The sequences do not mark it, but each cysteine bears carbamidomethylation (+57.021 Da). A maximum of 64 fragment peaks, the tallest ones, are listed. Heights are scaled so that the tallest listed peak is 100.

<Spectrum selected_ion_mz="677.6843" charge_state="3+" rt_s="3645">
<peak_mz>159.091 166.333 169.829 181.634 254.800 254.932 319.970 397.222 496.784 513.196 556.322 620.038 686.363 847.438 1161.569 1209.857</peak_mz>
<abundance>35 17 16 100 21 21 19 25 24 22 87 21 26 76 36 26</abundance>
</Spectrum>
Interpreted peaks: 159.091 [immonium W], 397.222 [int PIW], 556.322 [y5], 686.363 [y12^2], 847.438 [y8], 1161.569 [y10]
Top hit: GFQEVVPIWQGSFPAVNR
Probability: 60%
Other possibilities: something else (confidence 40%)
Neutral mass: 2030.031 Da

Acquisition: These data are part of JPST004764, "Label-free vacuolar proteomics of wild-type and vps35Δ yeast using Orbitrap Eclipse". Organism(s): Saccharomyces cerevisiae. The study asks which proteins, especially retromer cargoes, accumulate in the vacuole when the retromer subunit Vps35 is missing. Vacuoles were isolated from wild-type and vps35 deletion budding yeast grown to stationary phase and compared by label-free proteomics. Sample conditions: strain: BY4741; material: isolated vacuoles; genotype: wild type; time: stationary phase. The proteins had been digested by trypsin. Fragmentation: HCD; instrument: Orbitrap Eclipse.